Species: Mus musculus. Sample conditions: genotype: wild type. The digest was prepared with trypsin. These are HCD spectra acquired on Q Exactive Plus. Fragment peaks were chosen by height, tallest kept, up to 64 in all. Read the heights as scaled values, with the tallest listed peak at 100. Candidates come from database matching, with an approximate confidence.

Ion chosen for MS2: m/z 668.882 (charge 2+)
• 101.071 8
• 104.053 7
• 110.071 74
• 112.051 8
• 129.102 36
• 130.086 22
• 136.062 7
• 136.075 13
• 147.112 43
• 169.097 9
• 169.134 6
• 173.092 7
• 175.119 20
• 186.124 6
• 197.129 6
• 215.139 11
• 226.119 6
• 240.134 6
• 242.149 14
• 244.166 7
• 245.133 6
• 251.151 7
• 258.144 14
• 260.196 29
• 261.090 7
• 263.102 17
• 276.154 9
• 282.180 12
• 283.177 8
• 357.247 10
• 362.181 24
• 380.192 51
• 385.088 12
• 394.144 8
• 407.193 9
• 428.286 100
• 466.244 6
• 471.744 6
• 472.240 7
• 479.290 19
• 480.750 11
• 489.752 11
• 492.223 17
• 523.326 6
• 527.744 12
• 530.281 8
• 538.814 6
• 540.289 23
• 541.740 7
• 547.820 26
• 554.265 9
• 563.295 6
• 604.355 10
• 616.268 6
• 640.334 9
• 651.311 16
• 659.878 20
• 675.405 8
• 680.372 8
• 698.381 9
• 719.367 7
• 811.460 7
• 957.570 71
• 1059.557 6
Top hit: ELHPK(cam)TQSVLK
Conf.: 75%
Assigned peaks:
• 101.071 8 "immonium Q"
• 104.053 7 "unassigned"
• 110.071 74 "immonium H"
• 112.051 8 "unassigned"
• 129.102 36 "y1-18"
• 130.086 22 "y1-17"
• 136.062 7 "unassigned"
• 136.075 13 "unassigned"
• 147.112 43 "y1"
• 169.097 9 "unassigned"
• 169.134 6 "unassigned"
• 173.092 7 "unassigned"
• 175.119 20 "unassigned"
• 186.124 6 "unassigned"
• 197.129 6 "unassigned"
• 215.139 11 "a2"
• 226.119 6 "unassigned"
• 240.134 6 "unassigned"
• 242.149 14 "unassigned"
• 244.166 7 "unassigned"
• 245.133 6 "unassigned"
• 251.151 7 "internal LH"
• 258.144 14 "unassigned"
• 260.196 29 "y2"
• 261.090 7 "unassigned"
• 263.102 17 "unassigned"
• 276.154 9 "unassigned"
• 282.180 12 "unassigned"
• 283.177 8 "internal PK(cam)"
• 357.247 10 "unassigned"
• 362.181 24 "b3-18"
• 380.192 51 "b3"
• 385.088 12 "unassigned"
• 394.144 8 "unassigned"
• 407.193 9 "unassigned"
• 428.286 100 "y4-18"
• 466.244 6 "unassigned"
• 471.744 6 "unassigned"
• 472.240 7 "unassigned"
• 479.290 19 "y8^2"
• 480.750 11 "b8-18^2"
• 489.752 11 "b8^2"
• 492.223 17 "unassigned"
• 523.326 6 "unassigned"
• 527.744 12 "unassigned"
• 530.281 8 "b9-18^2"
• 538.814 6 "y9-18^2"
• 540.289 23 "unassigned"
• 541.740 7 "unassigned"
• 547.820 26 "y9^2"
• 554.265 9 "unassigned"
• 563.295 6 "unassigned"
• 604.355 10 "y10^2"
• 616.268 6 "unassigned"
• 640.334 9 "unassigned"
• 651.311 16 "unassigned"
• 659.878 20 "parent-18^2"
• 675.405 8 "y6"
• 680.372 8 "unassigned"
• 698.381 9 "internal PK(cam)TQSV"
• 719.367 7 "unassigned"
• 811.460 7 "unassigned"
• 957.570 71 "y8"
• 1059.557 6 "b9-18"